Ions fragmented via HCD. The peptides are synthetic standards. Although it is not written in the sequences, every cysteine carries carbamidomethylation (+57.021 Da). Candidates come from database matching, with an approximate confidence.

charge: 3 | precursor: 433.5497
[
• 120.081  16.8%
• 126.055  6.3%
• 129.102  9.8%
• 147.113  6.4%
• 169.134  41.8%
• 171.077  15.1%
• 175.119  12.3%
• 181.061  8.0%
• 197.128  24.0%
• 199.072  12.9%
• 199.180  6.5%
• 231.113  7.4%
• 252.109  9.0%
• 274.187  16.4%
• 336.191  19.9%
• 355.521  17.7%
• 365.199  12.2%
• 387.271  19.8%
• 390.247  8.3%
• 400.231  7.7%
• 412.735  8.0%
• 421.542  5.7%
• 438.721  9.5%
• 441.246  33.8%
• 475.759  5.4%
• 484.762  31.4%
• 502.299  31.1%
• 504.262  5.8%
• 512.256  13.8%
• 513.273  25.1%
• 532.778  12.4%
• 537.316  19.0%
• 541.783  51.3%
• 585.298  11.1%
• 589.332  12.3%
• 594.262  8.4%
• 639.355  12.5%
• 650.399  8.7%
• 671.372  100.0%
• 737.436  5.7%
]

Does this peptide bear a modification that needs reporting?
No, there is none to report.

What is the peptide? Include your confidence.
ESGGSGSSLFSRK
Reliability: high

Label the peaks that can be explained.
541.783,y11++
441.246,y8++
484.762,y9++
513.273,y10++
537.316,y4
120.081,immonium F
199.072,b2-H2O
532.778,y11-H2O++
585.298,y12++
129.102,y1-H2O
650.399,y5
390.247,y3
412.735,y7++
147.113,y1
504.262,y10-H2O++
737.436,y6
475.759,y9-H2O++

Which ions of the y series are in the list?
y1, y3, y4, y5, y6, y7, y8, y9, y10, y11 and y12.